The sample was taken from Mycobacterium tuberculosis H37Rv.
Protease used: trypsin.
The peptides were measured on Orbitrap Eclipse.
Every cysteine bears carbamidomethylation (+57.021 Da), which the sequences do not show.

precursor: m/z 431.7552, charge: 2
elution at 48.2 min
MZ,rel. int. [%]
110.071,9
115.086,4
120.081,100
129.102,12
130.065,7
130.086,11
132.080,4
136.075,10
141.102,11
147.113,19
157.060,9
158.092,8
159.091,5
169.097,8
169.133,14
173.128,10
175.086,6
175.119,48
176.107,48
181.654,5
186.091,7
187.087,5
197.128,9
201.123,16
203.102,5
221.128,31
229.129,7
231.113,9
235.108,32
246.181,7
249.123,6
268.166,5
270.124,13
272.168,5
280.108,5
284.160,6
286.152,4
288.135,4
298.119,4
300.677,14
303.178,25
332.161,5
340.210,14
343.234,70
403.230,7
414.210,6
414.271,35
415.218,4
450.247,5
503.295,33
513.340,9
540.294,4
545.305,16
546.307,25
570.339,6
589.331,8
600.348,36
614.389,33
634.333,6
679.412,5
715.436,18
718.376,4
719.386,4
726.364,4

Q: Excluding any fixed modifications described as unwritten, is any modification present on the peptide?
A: No.

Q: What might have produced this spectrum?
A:
- FTTVAPVK [0.99]

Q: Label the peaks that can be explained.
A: immonium F (120.081) | y3 (343.234) | y4 (414.271) | y6 (614.389) | a2 (221.128) | y1 (147.113) | y7 (715.436) | y1-H2O (129.102) | y1-NH3 (130.086) | y5 (513.340) | b2-H2O (231.113) | y2 (246.181) | b2 (249.123) | internal VAP (268.166) | b3-H2O (332.161)

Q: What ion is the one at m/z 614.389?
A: m/z 614.389 represents y6, namely the last 6 residues (TVAPVK), charge 1+.